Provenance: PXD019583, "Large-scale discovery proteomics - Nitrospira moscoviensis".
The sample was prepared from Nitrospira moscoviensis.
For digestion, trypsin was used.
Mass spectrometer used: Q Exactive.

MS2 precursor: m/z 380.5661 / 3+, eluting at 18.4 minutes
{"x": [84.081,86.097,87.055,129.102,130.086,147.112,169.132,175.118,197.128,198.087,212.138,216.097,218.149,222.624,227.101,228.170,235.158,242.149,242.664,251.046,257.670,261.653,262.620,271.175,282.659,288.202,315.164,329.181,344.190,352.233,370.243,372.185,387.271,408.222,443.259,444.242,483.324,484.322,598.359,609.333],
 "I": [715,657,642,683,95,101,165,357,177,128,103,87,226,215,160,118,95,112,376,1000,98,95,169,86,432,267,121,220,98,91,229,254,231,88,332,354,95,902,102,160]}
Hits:
#1 VKGSAVNPVLR	very high
Modifications: none | Theoretical neutral mass: 1138.6822 Da | Precursor mass error: -5.1 ppm | Protein match: Isocitrate dehydrogenase [NADP] (idh, A0A0K2G8E9) | Location: 130-140 | Species: Nitrospira moscoviensis | Precursor neutral mass: 1138.676 Da | Residues whose order the peaks leave open: V1-K2, G3-A5
Peak assignments:
y1	175.118
y2	288.202
y3	387.271
y4	484.322
y4^2	242.664
y5	598.359
b2	228.170
b5	443.259
y2-17	271.175
y3-17	370.243
int GSA-18	198.087
int GSA	216.097
int GSAV	315.164
int KGSA	344.190
int SAVN	372.185
Imm-K-17	84.081
Imm-L/I	86.097
Imm-N	87.055